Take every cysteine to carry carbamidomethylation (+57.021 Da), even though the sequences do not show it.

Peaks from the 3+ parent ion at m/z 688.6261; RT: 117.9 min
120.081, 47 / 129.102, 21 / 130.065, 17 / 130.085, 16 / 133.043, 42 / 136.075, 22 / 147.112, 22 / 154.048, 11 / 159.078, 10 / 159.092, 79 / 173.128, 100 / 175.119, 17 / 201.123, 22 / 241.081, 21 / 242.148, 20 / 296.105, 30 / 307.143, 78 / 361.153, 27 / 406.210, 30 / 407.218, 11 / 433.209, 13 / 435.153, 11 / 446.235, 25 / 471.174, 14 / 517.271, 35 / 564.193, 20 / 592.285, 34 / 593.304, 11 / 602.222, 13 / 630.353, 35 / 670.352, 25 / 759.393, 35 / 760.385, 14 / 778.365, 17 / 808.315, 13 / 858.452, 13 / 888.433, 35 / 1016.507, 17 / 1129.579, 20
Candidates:
* SICYFEQENDWWVCK - 99%
Theoretical neutral mass: 2062.8553 Da | Mass error: +0.6 ppm | Intensity explained: 53% | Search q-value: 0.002 | Source protein: Actin-related protein 2/3 complex subunit 1B (ARPC1B, O15143) | Organism: Homo sapiens | Precursor neutral mass: 2062.856 Da
Peak identities:
mz,ion
120.081,immonium F
129.102,y1-H2O
130.085,y1-NH3
133.043,immonium C(cam)
136.075,immonium Y
147.112,y1
159.092,immonium W
173.128,a2
201.123,b2
307.143,y2
361.153,b3
406.210,y3
592.285,y4
778.365,y5

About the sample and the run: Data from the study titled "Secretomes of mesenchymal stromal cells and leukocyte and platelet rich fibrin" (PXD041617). Sample species: Homo sapiens. Conditions of this sample: material: L-PRF conditioned medium; extract: conditioned medium, 3 kDa ultrafiltration. The proteins were cleaved with trypsin. The mass spectrometer used was LTQ Orbitrap Elite, with HCD as the fragmentation method.